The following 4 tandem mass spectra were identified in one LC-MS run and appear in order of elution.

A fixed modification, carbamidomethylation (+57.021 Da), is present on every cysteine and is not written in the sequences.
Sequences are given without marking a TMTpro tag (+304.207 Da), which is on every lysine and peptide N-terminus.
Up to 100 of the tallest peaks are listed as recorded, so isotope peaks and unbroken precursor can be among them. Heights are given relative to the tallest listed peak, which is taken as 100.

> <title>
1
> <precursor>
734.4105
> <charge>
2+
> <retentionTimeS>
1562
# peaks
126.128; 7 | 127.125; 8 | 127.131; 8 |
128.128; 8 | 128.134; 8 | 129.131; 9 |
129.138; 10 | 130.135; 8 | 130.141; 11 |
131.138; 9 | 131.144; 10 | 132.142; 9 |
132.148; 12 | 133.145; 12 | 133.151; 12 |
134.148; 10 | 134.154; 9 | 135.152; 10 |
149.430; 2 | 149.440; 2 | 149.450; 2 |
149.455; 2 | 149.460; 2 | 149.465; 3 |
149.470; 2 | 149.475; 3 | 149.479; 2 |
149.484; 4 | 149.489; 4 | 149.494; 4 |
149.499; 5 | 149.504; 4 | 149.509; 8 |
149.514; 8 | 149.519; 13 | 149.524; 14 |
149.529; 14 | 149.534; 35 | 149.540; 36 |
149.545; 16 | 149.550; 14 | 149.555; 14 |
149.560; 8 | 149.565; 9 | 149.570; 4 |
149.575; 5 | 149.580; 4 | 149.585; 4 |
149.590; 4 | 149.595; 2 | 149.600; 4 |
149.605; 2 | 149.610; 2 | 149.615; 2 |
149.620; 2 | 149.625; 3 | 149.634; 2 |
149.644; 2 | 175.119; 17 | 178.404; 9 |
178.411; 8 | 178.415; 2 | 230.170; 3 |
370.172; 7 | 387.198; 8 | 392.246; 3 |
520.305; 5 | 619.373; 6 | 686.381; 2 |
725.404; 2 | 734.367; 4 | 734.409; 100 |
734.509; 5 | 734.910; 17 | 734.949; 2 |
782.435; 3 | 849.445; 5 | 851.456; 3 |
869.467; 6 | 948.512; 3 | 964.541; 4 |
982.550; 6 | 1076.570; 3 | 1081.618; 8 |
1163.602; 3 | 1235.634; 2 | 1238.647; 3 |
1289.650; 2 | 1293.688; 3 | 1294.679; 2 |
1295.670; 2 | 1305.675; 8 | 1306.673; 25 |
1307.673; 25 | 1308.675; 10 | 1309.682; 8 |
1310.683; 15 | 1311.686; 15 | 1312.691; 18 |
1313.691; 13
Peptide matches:
1. SQVYSLVPDR (99%)
Annotated peaks:
  734.41 parent^2+
  734.91 parent^2+ isotope
  175.12 y1
  133.15 reporter
  132.15 reporter
  133.15 reporter
  130.14 reporter
  135.15 reporter
  134.15 reporter
  129.14 reporter
  131.14 reporter
  132.14 reporter
  129.13 reporter
  134.15 reporter
  131.14 reporter
  128.13 reporter
  130.14 reporter
  387.20 y3
  127.13 reporter
  128.13 reporter
  1081.62 b7
  127.13 reporter
  370.17 y3-NH3
  126.13 reporter
  619.37 b3
  982.55 b6
  869.47 b5
  849.45 y7
  520.31 b2
  964.54 b6-H2O
  782.44 b4
  1293.69 b9
  948.51 y8
  392.25 b1
  1076.57 y9
  851.46 b5-H2O
  686.38 y6
  725.40 parent-H2O^2+

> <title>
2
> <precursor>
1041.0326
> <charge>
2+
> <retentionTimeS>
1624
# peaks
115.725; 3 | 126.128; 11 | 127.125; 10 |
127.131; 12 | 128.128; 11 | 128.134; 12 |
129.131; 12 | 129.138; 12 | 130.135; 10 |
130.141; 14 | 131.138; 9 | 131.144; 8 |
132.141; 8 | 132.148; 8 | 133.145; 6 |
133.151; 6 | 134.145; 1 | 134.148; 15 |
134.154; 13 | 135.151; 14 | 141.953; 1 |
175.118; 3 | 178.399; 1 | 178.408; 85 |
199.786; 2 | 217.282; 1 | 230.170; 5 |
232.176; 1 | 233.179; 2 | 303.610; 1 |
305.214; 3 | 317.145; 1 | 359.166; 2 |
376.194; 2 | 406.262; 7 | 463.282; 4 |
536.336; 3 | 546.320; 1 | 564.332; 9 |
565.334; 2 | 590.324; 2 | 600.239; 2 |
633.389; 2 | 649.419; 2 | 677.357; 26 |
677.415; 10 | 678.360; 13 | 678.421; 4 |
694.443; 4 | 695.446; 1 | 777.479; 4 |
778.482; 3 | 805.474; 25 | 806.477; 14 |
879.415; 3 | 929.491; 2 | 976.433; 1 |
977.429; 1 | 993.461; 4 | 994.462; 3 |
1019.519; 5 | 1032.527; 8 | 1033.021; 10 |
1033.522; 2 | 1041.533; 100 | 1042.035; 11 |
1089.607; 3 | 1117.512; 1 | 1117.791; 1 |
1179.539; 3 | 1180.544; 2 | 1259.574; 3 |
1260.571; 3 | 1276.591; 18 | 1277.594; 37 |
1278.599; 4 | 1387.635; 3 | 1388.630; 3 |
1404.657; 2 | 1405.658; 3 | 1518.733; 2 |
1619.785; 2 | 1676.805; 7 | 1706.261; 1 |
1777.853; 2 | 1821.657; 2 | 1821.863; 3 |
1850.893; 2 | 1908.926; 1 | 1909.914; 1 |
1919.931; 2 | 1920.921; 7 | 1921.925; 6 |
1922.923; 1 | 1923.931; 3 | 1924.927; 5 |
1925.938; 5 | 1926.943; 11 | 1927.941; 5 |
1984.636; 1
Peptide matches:
1. TGTLQPWNSDSTLNSR (99%)
Annotated peaks:
  677.36 y6
  805.47 b5
  1276.59 y11
  134.15 reporter
  135.15 reporter
  130.14 reporter
  806.48 b5 isotope
  678.36 y6 isotope
  134.15 reporter
  128.13 reporter
  129.13 reporter
  129.14 reporter
  127.13 reporter
  128.13 reporter
  126.13 reporter
  127.13 reporter
  130.14 reporter
  1033.02 parent-NH3^2+ isotope
  677.42 b4
  564.33 b3
  131.14 reporter
  1032.53 parent-NH3^2+
  132.15 reporter
  131.14 reporter
  132.14 reporter
  406.26 b1
  133.15 reporter
  133.15 reporter
  463.28 b2
  993.46 y9
  777.48 a5
  678.42 b4 isotope
  778.48 a5 isotope
  1259.57 y11-NH3
  1388.63 y12-NH3 isotope
  175.12 y1
  1387.64 y12-NH3
  305.21 whole tag
  1260.57 y11-NH3 isotope
  536.34 a3
  879.42 y8
  994.46 y9 isotope
  1179.54 y10
  359.17 y3-NH3
  649.42 a4
  1180.54 y10 isotope
  376.19 y3
  565.33 b3 isotope
  1033.52 parent-NH3^2+ 2nd isotope
  1404.66 y12
  600.24 PWNSD internal
  590.32 y5
  977.43 y9-NH3 isotope
  976.43 y9-NH3
  546.32 b3-H2O
  134.15 reporter

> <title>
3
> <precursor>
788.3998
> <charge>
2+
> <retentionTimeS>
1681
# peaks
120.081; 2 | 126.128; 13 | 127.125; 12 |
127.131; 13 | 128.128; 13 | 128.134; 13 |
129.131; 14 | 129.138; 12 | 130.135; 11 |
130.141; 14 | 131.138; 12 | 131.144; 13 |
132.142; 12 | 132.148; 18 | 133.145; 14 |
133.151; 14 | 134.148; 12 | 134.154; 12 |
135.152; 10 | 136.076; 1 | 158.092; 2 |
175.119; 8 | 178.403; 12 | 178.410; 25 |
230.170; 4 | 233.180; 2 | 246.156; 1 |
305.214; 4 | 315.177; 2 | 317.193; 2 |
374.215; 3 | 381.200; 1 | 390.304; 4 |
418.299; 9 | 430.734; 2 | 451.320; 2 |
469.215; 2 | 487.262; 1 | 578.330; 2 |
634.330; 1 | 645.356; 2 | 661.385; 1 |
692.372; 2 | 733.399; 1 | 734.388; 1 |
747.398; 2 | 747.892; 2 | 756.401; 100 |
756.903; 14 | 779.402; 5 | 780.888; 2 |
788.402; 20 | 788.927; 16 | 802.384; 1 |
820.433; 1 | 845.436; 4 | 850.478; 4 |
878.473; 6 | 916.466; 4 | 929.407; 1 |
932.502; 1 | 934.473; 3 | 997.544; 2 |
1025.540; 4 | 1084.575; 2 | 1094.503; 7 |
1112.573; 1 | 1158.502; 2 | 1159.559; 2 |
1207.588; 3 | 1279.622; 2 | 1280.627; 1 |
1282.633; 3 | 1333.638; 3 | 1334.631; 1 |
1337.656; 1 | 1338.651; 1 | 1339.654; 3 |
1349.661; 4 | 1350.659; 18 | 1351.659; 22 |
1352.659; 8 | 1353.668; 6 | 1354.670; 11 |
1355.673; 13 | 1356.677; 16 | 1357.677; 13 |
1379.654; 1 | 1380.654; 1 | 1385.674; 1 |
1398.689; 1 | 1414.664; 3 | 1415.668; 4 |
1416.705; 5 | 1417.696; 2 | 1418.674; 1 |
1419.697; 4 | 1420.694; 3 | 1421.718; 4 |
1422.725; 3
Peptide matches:
1. LCNSVFSM[+15.9949]AAR (90%)
Annotated peaks:
  756.40 parent-CH4SO^2+
  788.40 parent^2+
  132.15 reporter
  756.90 parent-CH4SO^2+ isotope
  133.15 reporter
  133.15 reporter
  129.13 reporter
  130.14 reporter
  128.13 reporter
  131.14 reporter
  127.13 reporter
  128.13 reporter
  126.13 reporter
  131.14 reporter
  129.14 reporter
  132.14 reporter
  134.15 reporter
  127.13 reporter
  134.15 reporter
  130.14 reporter
  135.15 reporter
  418.30 b1
  175.12 y1
  1094.50 y10-CH4SO
  878.47 b5
  779.40 b4
  1025.54 b6
  305.21 whole tag
  390.30 a1
  850.48 a5
  934.47 y9-CH4SO
  120.08 Imm-F
  1084.58 a7
  158.09 y1-NH3
  1158.50 y10
  997.54 a6
  317.19 y3
  578.33 b2
  692.37 b3
  246.16 y2
  1112.57 b7
  733.40 y7-CH4SO
  634.33 y6-CH4SO
  820.43 y8-CH4SO
  487.26 y5-CH4SO

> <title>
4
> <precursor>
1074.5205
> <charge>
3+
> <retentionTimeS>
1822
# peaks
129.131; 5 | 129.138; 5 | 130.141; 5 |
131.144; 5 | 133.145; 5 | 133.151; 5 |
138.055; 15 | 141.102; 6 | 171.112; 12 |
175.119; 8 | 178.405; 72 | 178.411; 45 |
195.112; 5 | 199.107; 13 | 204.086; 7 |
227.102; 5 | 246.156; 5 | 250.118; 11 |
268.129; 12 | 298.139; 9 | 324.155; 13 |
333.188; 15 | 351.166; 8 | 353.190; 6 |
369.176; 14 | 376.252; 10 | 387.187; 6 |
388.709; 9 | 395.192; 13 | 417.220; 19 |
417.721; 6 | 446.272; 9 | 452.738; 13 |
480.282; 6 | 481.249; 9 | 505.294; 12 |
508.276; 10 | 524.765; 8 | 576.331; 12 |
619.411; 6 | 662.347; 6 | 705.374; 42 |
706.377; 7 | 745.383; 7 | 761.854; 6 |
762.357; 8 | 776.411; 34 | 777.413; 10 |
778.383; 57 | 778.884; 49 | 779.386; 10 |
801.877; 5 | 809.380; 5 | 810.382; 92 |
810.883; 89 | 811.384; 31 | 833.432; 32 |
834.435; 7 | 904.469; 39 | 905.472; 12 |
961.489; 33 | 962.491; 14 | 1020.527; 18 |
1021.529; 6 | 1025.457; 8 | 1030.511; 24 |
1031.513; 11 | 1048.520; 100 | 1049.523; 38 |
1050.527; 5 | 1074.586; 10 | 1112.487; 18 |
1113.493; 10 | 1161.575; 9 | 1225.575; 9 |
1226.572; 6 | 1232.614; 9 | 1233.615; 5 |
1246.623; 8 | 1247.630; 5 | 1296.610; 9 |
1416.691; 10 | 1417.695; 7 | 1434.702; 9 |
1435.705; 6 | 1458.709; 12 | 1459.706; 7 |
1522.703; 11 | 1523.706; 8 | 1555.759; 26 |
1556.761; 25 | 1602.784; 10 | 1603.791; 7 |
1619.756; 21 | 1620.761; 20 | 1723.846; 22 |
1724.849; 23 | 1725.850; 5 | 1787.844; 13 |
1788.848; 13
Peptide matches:
1. AEAEAGAGSPTSTPAPPEALSSEM[+15.9949]SELSAR (99%)
Annotated peaks:
  1048.52 b9
  810.38 y15^2+
  810.88 y15^2+ isotope
  778.38 y15-CH4SO^2+
  778.88 y15-CH4SO^2+ isotope
  705.37 b4
  904.47 b7
  1049.52 b9 isotope
  776.41 b5
  961.49 b8
  833.43 b6
  811.38 y15^2+ 2nd isotope
  1555.76 y15-CH4SO
  1556.76 y15-CH4SO isotope
  1030.51 b9-H2O
  1724.85 y17-CH4SO isotope
  1723.85 y17-CH4SO
  1619.76 y15
  1620.76 y15 isotope
  1112.49 y10
  1020.53 a9
  333.19 y3
  962.49 b8 isotope
  199.11 PT internal
  1788.85 y17 isotope
  1787.84 y17
  395.19 APPE internal
  324.16 PPE internal
  905.47 b7 isotope
  1458.71 y14-CH4SO
  576.33 b3
  505.29 b2
  171.11 PT-CO internal
  1031.51 b9-H2O isotope
  1522.70 y14
  508.28 PPEAL internal
  1416.69 b13-H2O
  779.39 y15-CH4SO^2+ 2nd isotope
  777.41 b5 isotope
  1113.49 y10 isotope
  376.25 b1
  1602.78 b15
  1161.58 y11-CH4SO
  1434.70 b13
  1232.61 y12-CH4SO
  1225.58 y11
  446.27 y4
  1296.61 y12
  298.14 PEA internal
  762.36 y14^2+ isotope
  1523.71 y14 isotope
  1246.62 b11
  1025.46 y9
  175.12 y1
  1603.79 b15 isotope
  1459.71 y14-CH4SO isotope
  834.44 b6 isotope
  706.38 b4 isotope
  1417.70 b13-H2O isotope
  745.38 y7-CH4SO
  761.85 y14^2+
  1021.53 a9 isotope
  662.35 y6
  1226.57 y11 isotope
  387.19 PTST internal
  1435.71 b13 isotope
  133.15 reporter
  129.13 reporter
  809.38 y7
  246.16 y2
  1247.63 b11 isotope
  130.14 reporter
  1233.62 y12-CH4SO isotope
  1050.53 b9 2nd isotope
  1725.85 y17-CH4SO 2nd isotope
  133.15 reporter
  131.14 reporter
  227.10 PE internal
  129.14 reporter
  195.11 PP internal

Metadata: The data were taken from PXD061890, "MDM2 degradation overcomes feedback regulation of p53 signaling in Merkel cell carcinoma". Sample from Homo sapiens. The study tests whether degrading MDM2 (KTX-049, KT-253) activates p53 more potently than inhibiting it (DS-3032) in Merkel cell carcinoma. In this dataset, virus-positive MCC cell lines MKL-1 and WaGa were treated in triplicate with DMSO, KTX-049 or DS-3032 for 1 or 24 h. Their proteomes were profiled by TMT multiplexing, with each run being one fraction of a cell-line plex. The proteins had been digested by trypsin. Instrument: Orbitrap Fusion Lumos; fragmentation: HCD.